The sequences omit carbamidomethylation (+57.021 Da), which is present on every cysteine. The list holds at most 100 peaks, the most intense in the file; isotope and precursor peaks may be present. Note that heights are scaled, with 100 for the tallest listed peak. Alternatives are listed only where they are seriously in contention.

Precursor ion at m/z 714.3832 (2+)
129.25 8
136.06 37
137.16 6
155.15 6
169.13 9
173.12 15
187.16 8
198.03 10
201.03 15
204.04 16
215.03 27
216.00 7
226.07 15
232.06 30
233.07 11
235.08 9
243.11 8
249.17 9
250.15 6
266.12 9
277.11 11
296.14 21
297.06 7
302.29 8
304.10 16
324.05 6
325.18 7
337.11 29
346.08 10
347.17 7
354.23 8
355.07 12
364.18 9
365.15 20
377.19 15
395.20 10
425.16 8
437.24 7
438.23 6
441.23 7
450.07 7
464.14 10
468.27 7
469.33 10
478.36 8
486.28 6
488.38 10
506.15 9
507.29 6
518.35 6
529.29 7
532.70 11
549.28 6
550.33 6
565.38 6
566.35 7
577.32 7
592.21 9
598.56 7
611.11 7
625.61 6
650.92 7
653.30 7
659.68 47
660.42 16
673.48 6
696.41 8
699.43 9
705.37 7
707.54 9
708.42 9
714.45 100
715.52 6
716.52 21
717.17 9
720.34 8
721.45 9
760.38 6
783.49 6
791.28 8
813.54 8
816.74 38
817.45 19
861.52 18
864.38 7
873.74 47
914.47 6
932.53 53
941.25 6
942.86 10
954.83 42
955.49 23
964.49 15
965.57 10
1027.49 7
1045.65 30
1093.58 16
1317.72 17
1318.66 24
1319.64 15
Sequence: EGPVLATSSGAGVFK[Label:13C(6)15N(2)]
Confidence: 0.90
Lower-ranked matches: none in contention
Mods: a heavy SILAC label on K15 | Elemental formula: C57[13C]6H102N14[15N]2O21 | Calculated mass: 1426.7547 Da | Bond coverage: 10 of 14 | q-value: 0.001 | Organism: Homo sapiens
Peak labels: y1 (155.15); y2 (302.29); y5 (529.29); y7 (673.48); y7 2+ (337.11); y8 (760.38); y9 (861.52); y10 (932.53); y11 (1045.65); b2 (187.16); b12 (1027.49); b2-H2O (169.13); b3-H2O (266.12); b4-H2O (365.15); b5-H2O (478.36); b6-H2O (549.28); a5 (468.27); p-H2O 2+ (705.37)

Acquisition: Origin (species): Homo sapiens. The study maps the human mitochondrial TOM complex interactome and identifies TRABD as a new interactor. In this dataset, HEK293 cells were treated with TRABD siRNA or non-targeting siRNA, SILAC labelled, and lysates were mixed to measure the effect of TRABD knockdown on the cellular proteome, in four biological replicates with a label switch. The sample: strain: HEK293 Flp-In T-REx; material: whole cell lysate; medium: SILAC DMEM high glucose with 10% dialyzed FBS; time: 72 h after siRNA transfection; silac mix: TRABD siRNA versus non-targeting siRNA. For digestion, trypsin was used. Precursors were fragmented using HCD; instrument: Orbitrap Ascend. Expect fragment mass errors of up to 0.5 m/z.